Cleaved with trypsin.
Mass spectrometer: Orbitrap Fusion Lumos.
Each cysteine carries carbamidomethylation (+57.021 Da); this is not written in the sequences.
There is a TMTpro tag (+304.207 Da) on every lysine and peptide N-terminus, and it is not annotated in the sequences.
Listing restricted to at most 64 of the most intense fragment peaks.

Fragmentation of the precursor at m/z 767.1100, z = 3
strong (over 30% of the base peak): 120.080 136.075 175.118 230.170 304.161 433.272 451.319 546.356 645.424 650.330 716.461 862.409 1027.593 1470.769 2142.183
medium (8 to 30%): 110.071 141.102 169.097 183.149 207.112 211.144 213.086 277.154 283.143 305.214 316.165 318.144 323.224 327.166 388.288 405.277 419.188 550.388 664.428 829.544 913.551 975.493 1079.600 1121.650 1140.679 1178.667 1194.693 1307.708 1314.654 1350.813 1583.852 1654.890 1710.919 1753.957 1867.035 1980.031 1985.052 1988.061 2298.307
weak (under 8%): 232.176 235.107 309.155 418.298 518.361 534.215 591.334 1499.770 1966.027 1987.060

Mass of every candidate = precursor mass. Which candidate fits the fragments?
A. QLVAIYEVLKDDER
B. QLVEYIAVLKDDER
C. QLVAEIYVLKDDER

A

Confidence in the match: firm
Ions assigned: 175.118 [y1] | 304.161 [y2] | 419.188 [y3] | 534.215 [y4] | 1079.600 [y6] | 1178.667 [y7] | 1307.708 [y8] | 1470.769 [y9] | 1583.852 [y10] | 1654.890 [y11] | 1753.957 [y12] | 1867.035 [y13] | 433.272 [b1] | 546.356 [b2] | 645.424 [b3] | 716.461 [b4] | 829.544 [b5] | 1121.650 [b7] | 405.277 [a1] | 518.361 [a2] | 277.154 [int. IY] | 136.075 [imm Y] | 305.214 [intact tag]